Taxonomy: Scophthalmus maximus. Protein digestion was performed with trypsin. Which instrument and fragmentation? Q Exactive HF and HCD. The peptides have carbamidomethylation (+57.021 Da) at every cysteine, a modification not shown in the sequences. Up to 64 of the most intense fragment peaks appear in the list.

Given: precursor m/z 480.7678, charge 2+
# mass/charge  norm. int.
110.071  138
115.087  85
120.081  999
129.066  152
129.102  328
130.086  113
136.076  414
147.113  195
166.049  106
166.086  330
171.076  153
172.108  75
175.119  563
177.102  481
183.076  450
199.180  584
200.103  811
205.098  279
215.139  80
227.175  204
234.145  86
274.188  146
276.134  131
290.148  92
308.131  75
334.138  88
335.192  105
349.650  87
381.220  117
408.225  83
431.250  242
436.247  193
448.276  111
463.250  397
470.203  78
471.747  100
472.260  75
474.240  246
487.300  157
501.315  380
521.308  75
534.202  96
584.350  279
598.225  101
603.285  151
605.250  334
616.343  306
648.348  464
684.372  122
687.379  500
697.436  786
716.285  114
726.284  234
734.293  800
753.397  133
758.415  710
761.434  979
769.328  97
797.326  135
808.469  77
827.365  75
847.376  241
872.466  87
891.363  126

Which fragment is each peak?
y6 (761.434), b2 (200.103), y6-CH4SO (697.436), y1 (175.119), y5 (648.348), b2-NH3 (183.076), y4 (501.315), y5-CH4SO (584.350), M(+15.99)NLV internal (474.240), y2 (274.188), y6^2+ (381.220), y7-NH3 (872.466), precursor-NH3^2+ (472.260), a2 (172.108)

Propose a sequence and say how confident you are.
* AQLM(+15.99)NLVR (99%)
Apparently also in the isolation window: GFAAEQLAR (2+), giving b2 (205.098), b3 (276.134), y4 (487.300), y5 (616.343), y6 (687.379), y7 (758.415)